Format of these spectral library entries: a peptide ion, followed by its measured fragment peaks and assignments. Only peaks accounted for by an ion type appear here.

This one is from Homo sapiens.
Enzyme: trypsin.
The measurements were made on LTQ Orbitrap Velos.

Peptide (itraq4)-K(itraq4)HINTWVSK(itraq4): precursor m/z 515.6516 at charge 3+
378.2520=10000 y2
477.3217=7407 y3
391.2551=5654 b4++
432.7747=4009 b5-H2O++
277.6900=3357 b2++
291.2187=3140 y1
663.4037=2859 y4
554.3726=2783 b2
334.2332=1776 b3++
509.9818=1692 p-NH3+++
159.0937=1558 immonium W
764.4526=1415 y5
441.7798=1307 b5++
878.4979=1127 y6
509.6493=982 p-H2O+++
534.8210=799 b6++
145.1101=785 cleaved tag
110.0725=760 immonium H
781.5014=630 b4
526.3727=616 a2
864.5423=538 b5-H2O
Estimated confidence: 90%

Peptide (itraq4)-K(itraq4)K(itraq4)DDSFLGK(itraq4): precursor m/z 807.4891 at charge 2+
348.2375=10000 y2
291.2159=7173 y1
695.4230=5322 y5
804.5339=4497 b3
919.5598=4105 b4
461.3223=4056 y3
460.2835=3823 b4++
145.1088=3626 cleaved tag
810.4508=1902 y6
608.3901=1351 y4
1125.6664=1317 a6
1197.6792=1116 y8
494.7946=1100 b5-H2O++
689.5069=1057 b2
1153.6604=888 b6
503.8009=854 b5++
503.2599=802 int K(itraq4)DD
577.3346=784 b6++
925.4799=766 y7
417.3064=690 b1
661.5050=685 a2
120.0811=638 immonium F
1266.7516=611 b7
1135.6509=584 b6-H2O
Estimated confidence: 99%

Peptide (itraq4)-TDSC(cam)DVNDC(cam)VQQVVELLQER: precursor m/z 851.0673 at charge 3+
723.2744=10000 b5
886.4998=8271 y7
822.3419=7700 b6
787.4343=5605 y6
545.3057=4497 y4
432.2195=4158 y3
658.3882=3376 y5
175.1189=3333 y1
985.5731=2651 y8
304.1618=2279 y2
936.3839=1976 b7
257.1248=1813 int QQ
230.0772=1792 int ND
228.1343=1772 int VQ
356.1940=1379 int VQQ
1051.4105=1259 b8
133.0432=1221 immonium C(cam)
612.3397=1157 y10-H2O++
608.2495=1095 b4
229.1184=833 int VE
276.0636=797 int C(cam)D
361.1819=774 b2
Estimated confidence: 99%

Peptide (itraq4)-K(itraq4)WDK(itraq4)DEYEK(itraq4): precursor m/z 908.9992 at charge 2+
291.2151=10000 y1
718.4147=4462 b3
553.3220=2576 b5++
583.3210=2449 y3
712.3651=2259 y4
420.2576=1897 y2
402.2477=1751 y2-H2O
388.2338=1369 int DK(itraq4)
694.3552=1120 y4-H2O
827.3878=946 y5
575.3870=842 a2
689.3394=839 int WDK(itraq4)D
417.3096=765 b1
1105.6406=682 b5
517.2763=643 int K(itraq4)DE
1099.5886=584 y6
574.3116=564 int WDK(itraq4)
274.1882=551 y1-NH3
617.8467=549 b6++
809.3802=534 y5-H2O
Estimated confidence: 99%

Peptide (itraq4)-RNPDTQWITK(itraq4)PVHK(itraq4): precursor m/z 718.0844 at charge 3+
624.3977=10000 y4
291.2162=5449 y1
428.2758=4872 y2
627.3362=3503 b4
764.9305=3459 b10++
712.4131=2946 p-NH3+++
159.0924=2317 immonium W
428.7252=2229 b6++
521.7654=2220 b7++
856.4438=1973 b6
499.3258=1743 y6++
997.6486=1675 y6
756.4243=1617 b10-NH3++
755.9254=1577 b10-H2O++
145.1086=1447 cleaved tag
712.0832=1271 p-H2O+++
763.4617=1258 y10++
448.8014=1233 y5++
862.9924=1082 b12++
896.5964=965 y5
555.8679=941 y7++
415.2570=888 b2
648.9082=821 y8++
1042.5234=762 b7
578.3083=729 b8++
1155.6050=675 b8
Estimated confidence: 99%

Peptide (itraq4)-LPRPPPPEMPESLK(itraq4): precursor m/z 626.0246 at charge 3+
717.4264=10000 y5
514.8033=7056 b8++
809.9409=6841 y13++
491.3307=6743 y3
291.2150=5991 y1
145.1075=4744 cleaved tag
401.7563=3606 b6++
620.3748=3218 y4
254.1609=2727 int PR
1028.6003=2549 b8
359.2169=2522 y5++
258.1936=2289 b1
580.3236=2136 b9++
227.1023=1885 int PE
353.2295=1804 b5++
230.1989=1625 a1
199.1075=1564 int PE-CO
404.2991=1561 y2
848.4679=1254 y6
104.0527=1230 immonium M
602.3665=1224 y4-H2O
1159.6425=1001 b9
511.3479=961 b3
450.2828=955 b7++
586.3118=952 y9++
1365.7222=905 y11
Estimated confidence: 99%